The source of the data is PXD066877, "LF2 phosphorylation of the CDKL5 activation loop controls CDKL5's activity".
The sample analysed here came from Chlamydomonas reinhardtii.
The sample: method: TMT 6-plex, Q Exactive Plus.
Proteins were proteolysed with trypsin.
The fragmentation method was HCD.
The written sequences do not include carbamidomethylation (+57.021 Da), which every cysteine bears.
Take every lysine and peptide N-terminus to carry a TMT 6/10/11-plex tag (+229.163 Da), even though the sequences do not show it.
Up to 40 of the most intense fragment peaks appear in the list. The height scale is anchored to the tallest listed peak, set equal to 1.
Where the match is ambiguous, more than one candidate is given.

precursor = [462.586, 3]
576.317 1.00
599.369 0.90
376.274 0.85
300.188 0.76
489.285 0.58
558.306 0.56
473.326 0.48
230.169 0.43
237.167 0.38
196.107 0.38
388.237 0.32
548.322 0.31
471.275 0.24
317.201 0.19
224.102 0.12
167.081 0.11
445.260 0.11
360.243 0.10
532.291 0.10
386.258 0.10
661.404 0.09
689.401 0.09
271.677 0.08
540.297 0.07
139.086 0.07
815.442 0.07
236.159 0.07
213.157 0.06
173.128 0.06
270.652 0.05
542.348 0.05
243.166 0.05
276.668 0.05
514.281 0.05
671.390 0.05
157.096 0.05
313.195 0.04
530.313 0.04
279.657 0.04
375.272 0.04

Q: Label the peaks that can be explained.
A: 376.274 y1 +K | 473.326 y2 +P | 237.167 y2(2+) | 317.201 b1 +S | 388.237 b2 +A | 489.285 b3 +T | 576.317 b4 +S | 689.401 b5 +L | 542.348 y3-98 | 271.677 y3-98(2+) | 599.369 y4-98 | 300.188 y4-98(2+) | 471.275 b3-18 | 558.306 b4-18 | 671.390 b5-18 | 815.442 b7-98 | 360.243 a2 | 548.322 a4 | 661.404 a5 | 230.169 cleaved tag

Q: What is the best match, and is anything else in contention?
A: SATSLGS(+79.97)PK (0.99)

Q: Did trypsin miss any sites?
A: Missed cleavages: none.

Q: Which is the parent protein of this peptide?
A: Uncharacterized protein (CHLRE_08g369250v5, A0A2K3DH26), residues 641 to 649.

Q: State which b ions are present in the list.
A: b1, b2, b3, b4 and b5.